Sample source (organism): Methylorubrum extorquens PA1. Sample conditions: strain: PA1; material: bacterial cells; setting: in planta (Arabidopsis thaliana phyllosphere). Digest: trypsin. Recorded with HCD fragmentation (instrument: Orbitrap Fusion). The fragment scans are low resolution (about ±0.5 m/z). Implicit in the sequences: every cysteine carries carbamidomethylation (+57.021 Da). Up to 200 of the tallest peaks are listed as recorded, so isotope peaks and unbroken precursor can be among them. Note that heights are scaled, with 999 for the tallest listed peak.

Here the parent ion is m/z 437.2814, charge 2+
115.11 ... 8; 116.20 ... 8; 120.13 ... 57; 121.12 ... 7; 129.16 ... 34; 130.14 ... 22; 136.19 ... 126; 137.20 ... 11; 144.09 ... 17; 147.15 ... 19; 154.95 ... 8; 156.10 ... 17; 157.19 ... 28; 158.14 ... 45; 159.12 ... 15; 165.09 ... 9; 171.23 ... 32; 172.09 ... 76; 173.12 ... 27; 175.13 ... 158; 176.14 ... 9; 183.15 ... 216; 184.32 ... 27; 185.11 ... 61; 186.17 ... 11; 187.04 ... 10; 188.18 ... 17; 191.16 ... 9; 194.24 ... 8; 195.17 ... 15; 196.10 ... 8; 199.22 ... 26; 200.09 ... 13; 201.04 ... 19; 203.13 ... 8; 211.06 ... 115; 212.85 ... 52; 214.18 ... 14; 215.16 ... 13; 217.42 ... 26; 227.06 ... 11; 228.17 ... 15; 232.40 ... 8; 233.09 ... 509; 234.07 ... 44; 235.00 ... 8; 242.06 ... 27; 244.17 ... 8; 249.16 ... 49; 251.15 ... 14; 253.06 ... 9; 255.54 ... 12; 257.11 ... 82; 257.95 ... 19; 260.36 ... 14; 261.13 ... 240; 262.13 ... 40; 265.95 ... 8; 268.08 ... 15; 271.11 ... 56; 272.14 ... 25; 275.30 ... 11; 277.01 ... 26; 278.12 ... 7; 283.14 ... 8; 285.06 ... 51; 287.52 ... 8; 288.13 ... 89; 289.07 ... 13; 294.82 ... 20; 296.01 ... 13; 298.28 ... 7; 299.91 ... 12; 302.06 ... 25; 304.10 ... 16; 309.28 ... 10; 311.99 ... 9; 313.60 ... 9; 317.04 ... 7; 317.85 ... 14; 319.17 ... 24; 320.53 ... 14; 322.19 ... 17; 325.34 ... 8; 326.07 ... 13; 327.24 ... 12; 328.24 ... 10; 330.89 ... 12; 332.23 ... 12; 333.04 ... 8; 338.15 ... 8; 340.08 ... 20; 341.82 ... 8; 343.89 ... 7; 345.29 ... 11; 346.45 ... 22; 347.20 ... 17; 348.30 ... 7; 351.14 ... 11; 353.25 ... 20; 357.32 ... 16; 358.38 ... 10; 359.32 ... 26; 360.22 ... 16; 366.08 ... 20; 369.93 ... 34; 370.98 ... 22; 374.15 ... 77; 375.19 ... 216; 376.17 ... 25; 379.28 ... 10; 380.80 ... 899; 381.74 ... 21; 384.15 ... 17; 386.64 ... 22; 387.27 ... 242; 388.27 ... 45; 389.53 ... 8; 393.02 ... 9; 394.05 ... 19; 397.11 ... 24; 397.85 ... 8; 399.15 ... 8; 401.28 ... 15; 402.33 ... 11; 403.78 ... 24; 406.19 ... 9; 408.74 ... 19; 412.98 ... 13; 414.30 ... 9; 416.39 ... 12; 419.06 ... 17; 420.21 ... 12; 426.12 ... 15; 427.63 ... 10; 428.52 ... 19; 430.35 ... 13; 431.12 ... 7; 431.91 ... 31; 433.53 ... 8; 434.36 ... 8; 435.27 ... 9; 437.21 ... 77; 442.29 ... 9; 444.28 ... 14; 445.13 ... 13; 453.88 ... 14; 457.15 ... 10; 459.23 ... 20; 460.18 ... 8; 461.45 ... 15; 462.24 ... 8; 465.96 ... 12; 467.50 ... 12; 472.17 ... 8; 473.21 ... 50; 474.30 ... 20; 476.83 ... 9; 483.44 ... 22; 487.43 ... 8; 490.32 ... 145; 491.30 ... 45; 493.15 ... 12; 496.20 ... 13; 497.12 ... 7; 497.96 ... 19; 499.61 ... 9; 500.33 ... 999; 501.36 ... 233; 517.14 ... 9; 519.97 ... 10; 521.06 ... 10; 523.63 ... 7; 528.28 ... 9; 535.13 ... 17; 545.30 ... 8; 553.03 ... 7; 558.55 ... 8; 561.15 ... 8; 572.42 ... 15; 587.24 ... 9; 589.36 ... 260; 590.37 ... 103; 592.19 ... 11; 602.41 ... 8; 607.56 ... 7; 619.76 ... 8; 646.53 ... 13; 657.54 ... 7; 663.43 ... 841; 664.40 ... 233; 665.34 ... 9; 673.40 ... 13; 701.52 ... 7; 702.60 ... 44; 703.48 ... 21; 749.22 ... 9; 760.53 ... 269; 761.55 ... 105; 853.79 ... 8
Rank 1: LPYLVLR, probability 99%
Mods: none
Molecular formula: C43H72N10O9
Theoretical neutral mass: 872.5484 Da
Error: -0.1 ppm
Share of listed intensity explained: 51%
Neutral mass: 872.548 Da
Stretches of unproven order: none
Annotated peaks: 136.19 = imm Y, 157.19 = y1-H2O, 158.14 = y1-NH3, 175.13 = y1, 183.15 = a2, 211.06 = b2, 288.13 = y2, 374.15 = b3, 380.80 = y6++, 387.27 = y3, 388.27 = y3 iso1, 500.33 = y4, 501.36 = y4 iso1, 663.43 = y5, 664.40 = y5 iso1, 760.53 = y6, 761.55 = y6 iso1